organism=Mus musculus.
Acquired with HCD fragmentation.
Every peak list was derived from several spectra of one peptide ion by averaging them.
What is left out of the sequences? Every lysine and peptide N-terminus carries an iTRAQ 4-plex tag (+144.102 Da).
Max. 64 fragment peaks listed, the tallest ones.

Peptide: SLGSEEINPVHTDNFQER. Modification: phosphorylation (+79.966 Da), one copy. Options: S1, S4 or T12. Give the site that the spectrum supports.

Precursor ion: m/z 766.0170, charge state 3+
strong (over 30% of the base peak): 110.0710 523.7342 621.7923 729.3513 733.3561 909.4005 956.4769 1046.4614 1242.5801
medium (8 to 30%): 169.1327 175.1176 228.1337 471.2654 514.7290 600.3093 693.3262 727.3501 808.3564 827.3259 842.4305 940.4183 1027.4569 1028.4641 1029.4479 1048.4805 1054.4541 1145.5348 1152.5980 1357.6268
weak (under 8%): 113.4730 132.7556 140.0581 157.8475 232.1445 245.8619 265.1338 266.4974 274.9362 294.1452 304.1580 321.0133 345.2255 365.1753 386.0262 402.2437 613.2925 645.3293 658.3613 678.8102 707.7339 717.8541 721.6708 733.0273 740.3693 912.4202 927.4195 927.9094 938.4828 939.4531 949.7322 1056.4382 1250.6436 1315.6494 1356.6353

The assignment to S4 agrees with b1 at 232.1445, b2 at 345.2255 and b3 at 402.2437, while the assignment to S1 does not. The observation of y8++ at 523.7342, y7 at 909.4005 and y8 at 1046.4614 is consistent with S4 and inconsistent with T12. Site = S4; peptide = SLGS[+79.9663]EEINPVHTDNFQER.

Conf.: 99%
Fragment assignments:
- 110.07: H immonium
- 175.12: y1
- 228.13: internal IN
- 232.14: b1
- 304.16: y2
- 345.23: b2
- 402.24: b3
- 471.27: b4-H3PO4
- 514.73: y8-H2O++
- 523.73: y8++
- 600.31: b5-H3PO4
- 613.29: y10-NH3++
- 621.79: y10++
- 645.33: b11-H3PO4++
- 678.81: y11++
- 693.33: y5
- 729.35: b6-H3PO4
- 733.36: parent-H3PO4+++
- 808.36: y6
- 827.33: b6
- 842.43: b7-H3PO4
- 909.40: y7
- 912.42: a7
- 927.42: y16-H3PO4++
- 927.91: y16-H3PO4++ isotope
- 940.42: b7
- 956.48: b8-H3PO4
- 1028.46: y8-H2O
- 1029.45: y8-NH3
- 1046.46: y8
- 1054.45: b8
- 1145.53: y9
- 1152.60: b10-H3PO4
- 1242.58: y10
- 1356.64: y11
- 1357.63: y11 isotope